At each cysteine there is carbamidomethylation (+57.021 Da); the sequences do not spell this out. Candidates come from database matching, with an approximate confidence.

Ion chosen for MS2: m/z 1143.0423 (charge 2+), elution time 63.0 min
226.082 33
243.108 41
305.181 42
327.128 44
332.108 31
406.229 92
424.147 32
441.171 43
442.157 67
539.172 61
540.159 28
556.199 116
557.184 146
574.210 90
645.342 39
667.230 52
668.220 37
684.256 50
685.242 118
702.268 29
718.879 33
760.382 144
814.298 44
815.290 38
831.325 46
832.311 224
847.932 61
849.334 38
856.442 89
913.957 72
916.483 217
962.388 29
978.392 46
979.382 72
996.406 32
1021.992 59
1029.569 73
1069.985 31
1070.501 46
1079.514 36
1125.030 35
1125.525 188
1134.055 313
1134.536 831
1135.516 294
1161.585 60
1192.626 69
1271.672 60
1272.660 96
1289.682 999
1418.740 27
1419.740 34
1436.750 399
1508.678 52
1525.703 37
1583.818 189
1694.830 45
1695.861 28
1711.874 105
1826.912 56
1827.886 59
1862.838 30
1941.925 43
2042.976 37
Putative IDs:
  QNTDDQFFPYIRPQETGTK: near certain, 99%
Formula: C101H149N27O34
Precursor error: -2.6 ppm
Explained intensity: 79%
Bonds covered: 14 of 18
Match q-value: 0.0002
Measured neutral mass: 2284.070 Da
Residues whose order the peaks leave open: Q1-N2, P13-E15, G17-T18
Peak assignments:
  1289.682 y11
  1134.536 parent-NH3++
  1436.750 y12
  832.311 b7-NH3
  916.483 y8
  1583.818 y13
  557.184 b5-NH3
  760.382 y7
  685.242 b6-NH3
  556.199 b5-H2O
  1711.874 y14
  1272.660 y11-NH3
  406.229 y4
  574.210 b5
  856.442 y14++
  1029.569 y9
  979.382 b8-NH3
  913.957 y15++
  1192.626 y10
  442.157 b4-NH3
  847.932 y14-NH3++
  1271.672 y11-H2O
  1021.992 y17++
  1826.912 y15
  1508.678 b12-NH3
  684.256 b6-H2O
  978.392 b8-H2O
  1070.501 y18-NH3++
  831.325 b7-H2O
  327.128 b3-NH3
  441.171 b4-H2O
  1941.925 y16
  305.181 y3
  243.108 b2
  645.342 y11++
  849.334 b7
  1525.703 b12
  2042.976 y17
  1419.740 y12-H2O 13C
  718.879 y12++
  226.082 b2-NH3
  996.406 b8
  332.108 internal TDD
  1069.985 b18++
  1862.838 b15-NH3
  702.268 b6
  1418.740 y12-H2O

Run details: In terms of species, the sample is from Segatella baroniae B14. Experimental condition: strain: B14; material: cells; medium: M2-B. The protease here was trypsin. Instrument: Q Exactive HF (fragmentation by HCD).